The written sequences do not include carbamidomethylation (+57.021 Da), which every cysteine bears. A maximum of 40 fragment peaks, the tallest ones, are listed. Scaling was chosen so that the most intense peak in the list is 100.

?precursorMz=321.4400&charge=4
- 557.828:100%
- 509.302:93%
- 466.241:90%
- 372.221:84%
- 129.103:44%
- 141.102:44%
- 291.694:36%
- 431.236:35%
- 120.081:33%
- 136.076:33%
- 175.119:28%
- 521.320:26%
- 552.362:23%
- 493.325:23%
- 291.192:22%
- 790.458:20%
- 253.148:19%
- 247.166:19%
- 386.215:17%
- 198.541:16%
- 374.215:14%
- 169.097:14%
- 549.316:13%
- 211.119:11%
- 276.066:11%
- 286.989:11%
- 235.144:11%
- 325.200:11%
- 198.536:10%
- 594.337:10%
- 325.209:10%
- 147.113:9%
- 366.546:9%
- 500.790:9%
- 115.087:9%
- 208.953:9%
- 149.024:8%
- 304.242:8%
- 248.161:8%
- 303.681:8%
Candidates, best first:
1. APPARPVKGAYR 99%
Modifications: none | Precursor error: +0.2 ppm | Backbone bonds with an ion: 7 of 11 | Protein: KH domain-containing, RNA-binding, signal transduction-associated protein 1 (KHDRBS1, Q07666) | Residues: 425-436 | Taxon: Homo sapiens | Residues the ladder does not order: A4-R5, P6-V7, G9-Y11
Interpreted peaks:
- 557.828:100% (y10^2+)
- 509.302:93% (y9^2+)
- 466.241:90% (y4)
- 372.221:84% (y10^3+)
- 129.103:44% (unassigned)
- 141.102:44% (a2)
- 291.694:36% (unassigned)
- 431.236:35% (unassigned)
- 120.081:33% (unassigned)
- 136.076:33% (Y immonium)
- 175.119:28% (y1)
- 521.320:26% (int PARPV)
- 552.362:23% (unassigned)
- 493.325:23% (unassigned)
- 291.192:22% (unassigned)
- 790.458:20% (y7)
- 253.148:19% (unassigned)
- 247.166:19% (unassigned)
- 386.215:17% (unassigned)
- 198.541:16% (unassigned)
- 374.215:14% (unassigned)
- 169.097:14% (b2)
- 549.316:13% (y10-NH3^2+)
- 211.119:11% (unassigned)
- 276.066:11% (unassigned)
- 286.989:11% (unassigned)
- 235.144:11% (unassigned)
- 325.200:11% (int PAR)
- 198.536:10% (unassigned)
- 594.337:10% (y5)
- 325.209:10% (unassigned)
- 147.113:9% (unassigned)
- 366.546:9% (unassigned)
- 500.790:9% (y9-NH3^2+)
- 115.087:9% (unassigned)
- 208.953:9% (unassigned)
- 149.024:8% (unassigned)
- 304.242:8% (unassigned)
- 248.161:8% (unassigned)
- 303.681:8% (y11^4+)

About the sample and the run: In terms of species, the sample is from Homo sapiens. Sample details: strain: HEK293; material: cells; fraction: 12. The digest was prepared with trypsin. Peptides were fragmented with HCD.